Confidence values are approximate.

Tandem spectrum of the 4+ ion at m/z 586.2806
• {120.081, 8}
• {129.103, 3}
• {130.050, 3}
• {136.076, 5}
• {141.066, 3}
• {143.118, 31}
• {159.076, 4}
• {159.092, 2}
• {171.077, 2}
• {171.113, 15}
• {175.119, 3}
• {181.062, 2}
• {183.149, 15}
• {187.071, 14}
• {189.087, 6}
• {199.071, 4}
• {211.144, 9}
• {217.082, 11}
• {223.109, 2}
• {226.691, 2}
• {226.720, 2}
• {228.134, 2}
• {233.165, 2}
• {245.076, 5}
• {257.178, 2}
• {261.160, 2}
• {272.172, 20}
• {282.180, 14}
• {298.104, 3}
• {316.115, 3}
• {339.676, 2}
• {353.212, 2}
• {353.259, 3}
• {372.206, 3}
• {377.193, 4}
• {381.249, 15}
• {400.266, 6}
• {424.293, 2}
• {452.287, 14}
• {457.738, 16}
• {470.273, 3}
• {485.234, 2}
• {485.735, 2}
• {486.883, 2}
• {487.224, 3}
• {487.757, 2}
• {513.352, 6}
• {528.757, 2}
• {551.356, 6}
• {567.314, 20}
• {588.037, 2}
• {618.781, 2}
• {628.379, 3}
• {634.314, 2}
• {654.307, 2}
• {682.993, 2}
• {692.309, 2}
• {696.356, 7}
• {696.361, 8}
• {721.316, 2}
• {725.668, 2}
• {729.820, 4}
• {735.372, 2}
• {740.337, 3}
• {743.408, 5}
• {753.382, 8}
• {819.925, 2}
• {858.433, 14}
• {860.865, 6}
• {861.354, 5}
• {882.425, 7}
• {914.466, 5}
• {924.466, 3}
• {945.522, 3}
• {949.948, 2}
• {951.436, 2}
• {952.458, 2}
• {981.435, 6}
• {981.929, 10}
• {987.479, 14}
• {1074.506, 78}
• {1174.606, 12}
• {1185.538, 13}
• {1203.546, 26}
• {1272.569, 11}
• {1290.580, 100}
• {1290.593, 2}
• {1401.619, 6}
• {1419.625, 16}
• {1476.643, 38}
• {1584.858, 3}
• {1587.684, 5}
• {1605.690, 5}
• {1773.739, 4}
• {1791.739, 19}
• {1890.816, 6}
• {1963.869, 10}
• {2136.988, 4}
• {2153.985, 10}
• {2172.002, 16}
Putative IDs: {"AVPIAVADEGESESEDDDLKPR": "very high, 99%"}
Mods: none; Molecular formula: C97H156N26O41; Monoisotopic mass: 2341.0921 Da; Precursor mass error: +0.5 ppm; Intensity explained: 78%; Backbone bonds with an ion: 19 of 21; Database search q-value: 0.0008; From protein: Ubiquitin carboxyl-terminal hydrolase 20 (USP20, Q9Y2K6); Residues whose order the peaks leave open: A1-V2, P3-I4
Ion assignments: 1290.580 is y11; 1074.506 is y9; 1476.643 is y13; 143.118 is a2; 1203.546 is y10; 567.314 is int PIAVAD; 272.172 is y2; 1791.739 is y16; 1419.625 is y12; 2172.002 is y20; 183.149 is int PI-CO; 381.249 is b4; 171.113 is b2; 452.287 is b5; 187.071 is int AD; 858.433 is y7; 987.479 is y8; 282.180 is int PIA; 1185.538 is y10-H2O; 1272.569 is y11-H2O; 217.082 is int ES; 981.929 is y18 2+ 13C; 2153.985 is y20-H2O; 211.144 is int PI; 551.356 is b6; 513.352 is y4; 189.087 is int ES-CO; 1401.619 is y12-H2O; 1890.816 is y17; 400.266 is y3; 981.435 is y18 2+; 860.865 is y15 2+; 1605.690 is y14; 743.408 is y6; 1587.684 is y14-H2O; 245.076 is int DE; 729.820 is y13-H2O 2+; 159.076 is int AD-CO; 199.071 is int ES-H2O; 1773.739 is y16-H2O; 628.379 is y5; 372.206 is y6 2+; 316.115 is int ADE; 298.104 is int ADE-H2O; 175.119 is y1; 485.735 is y8-H2O 2+ 13C; 257.178 is y4 2+; 485.234 is y8-H2O 2+; 528.757 is y9-H2O 2+; 424.293 is a5

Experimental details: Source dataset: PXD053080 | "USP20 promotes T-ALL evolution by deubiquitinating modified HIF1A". Taxonomy: Homo sapiens. Conditions of this sample: material: cell lysate immunoprecipitate; genotype: USP20-Flag overexpression; treatment: anti-Flag (USP20-Flag) pull-down. The digestion used trypsin. The instrument in this experiment was Orbitrap Exploris 480. Where isotope peaks gave a fragment's charge, it was converted to its singly charged m/z.